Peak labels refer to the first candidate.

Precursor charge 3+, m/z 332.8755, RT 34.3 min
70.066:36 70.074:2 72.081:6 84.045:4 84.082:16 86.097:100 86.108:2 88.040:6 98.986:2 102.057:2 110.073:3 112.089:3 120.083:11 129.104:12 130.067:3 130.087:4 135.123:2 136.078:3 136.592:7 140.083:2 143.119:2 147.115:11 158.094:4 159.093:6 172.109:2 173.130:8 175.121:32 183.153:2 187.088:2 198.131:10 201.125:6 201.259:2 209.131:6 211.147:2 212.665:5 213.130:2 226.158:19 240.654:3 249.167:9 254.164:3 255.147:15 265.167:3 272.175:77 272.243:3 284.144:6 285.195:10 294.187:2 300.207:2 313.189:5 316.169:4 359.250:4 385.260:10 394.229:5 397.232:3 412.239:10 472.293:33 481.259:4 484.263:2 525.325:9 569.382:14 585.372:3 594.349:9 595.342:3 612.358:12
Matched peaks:
86.097  Imm-L/I
272.175  y2
70.066  Imm-P
472.293  y4
175.121  y1
226.158  b2
84.082  Imm-K-17
255.147  y2-17
612.358  b5
385.260  y3
412.239  b3
594.349  b5-18
525.325  b4
173.130  internal IS-28
136.592  y2^2
201.125  internal IS
284.144  internal PW
159.093  Imm-W
209.131  b2-17
394.229  b3-18
158.094  y1-17
112.089  Imm-R-17
254.164  y2-18
183.153  internal LP-28
484.263  internal PWIS
211.147  internal LP
Likeliest peptide: KPWISLPR
How sure: almost certain
Elemental formula: C48H77N13O10 | Mass error: +13.1 ppm | Share of listed intensity explained: 72% | Backbone bonds with an ion: 6 of 7 | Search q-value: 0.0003 | Termini: one end was not made by the enzyme | Residues the ladder does not order: K1-P2

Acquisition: Source species: Homo sapiens. Recorded for this sample: strain: HK-2; material: cells; treatment: sodium oxalate. Proteins were proteolysed with trypsin. Instrument and fragmentation method: Q Exactive, HCD.